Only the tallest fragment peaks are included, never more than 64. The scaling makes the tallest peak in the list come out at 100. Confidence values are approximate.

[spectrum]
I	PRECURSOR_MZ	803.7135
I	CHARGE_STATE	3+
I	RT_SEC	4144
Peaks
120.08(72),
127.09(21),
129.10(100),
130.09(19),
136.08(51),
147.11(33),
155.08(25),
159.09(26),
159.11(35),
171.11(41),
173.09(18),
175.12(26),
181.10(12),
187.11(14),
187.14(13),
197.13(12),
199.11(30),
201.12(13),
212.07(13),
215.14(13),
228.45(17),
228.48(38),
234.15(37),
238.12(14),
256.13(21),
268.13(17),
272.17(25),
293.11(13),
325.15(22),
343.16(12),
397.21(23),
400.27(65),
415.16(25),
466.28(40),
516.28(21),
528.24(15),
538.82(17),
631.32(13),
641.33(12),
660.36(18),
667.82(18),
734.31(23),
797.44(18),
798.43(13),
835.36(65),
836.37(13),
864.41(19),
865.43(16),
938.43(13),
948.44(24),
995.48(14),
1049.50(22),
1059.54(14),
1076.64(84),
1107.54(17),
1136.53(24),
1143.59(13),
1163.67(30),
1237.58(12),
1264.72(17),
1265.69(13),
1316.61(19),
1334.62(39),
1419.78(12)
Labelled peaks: y1 +K = 147.11, y5 = 516.28, y7 +CD = 734.31, y8 +T = 835.36, y9 +L = 948.44, y10 +T = 1049.50, y11 +S = 1136.53, y12 +T = 1237.58, y13 +P = 1334.62, y13 2+ = 667.82, b4 = 415.16, b5 +I = 528.24, b6 +L = 641.33, y1-H2O = 129.10, y1-NH3 = 130.09, y13-H2O = 1316.61, b2-H2O = 212.07, imm. Y = 136.08
Sequence: DNQGILYEAAPTSTLTCDSGPQK (confident, 99%)
Modified residues: none | Chemical formula: C101H161N27O39S | Precursor error: +0.9 ppm | Intensity explained: 34% | Bonds covered: 12 of 22 | Source protein: Serine/threonine-protein kinase VRK3 (VRK3, Q8IV63) | Protein positions: 175-197 | Precursor neutral mass: 2408.119 Da

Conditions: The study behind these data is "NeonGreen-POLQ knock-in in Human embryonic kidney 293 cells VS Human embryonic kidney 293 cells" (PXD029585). The analysed material came from Homo sapiens. Sample details: strain: HEK-293T; material: nuclear extract; extract: mNeonGreen-Trap immunoprecipitation. Proteolysis: trypsin. Fragmentation: HCD; instrument: Orbitrap Exploris 480.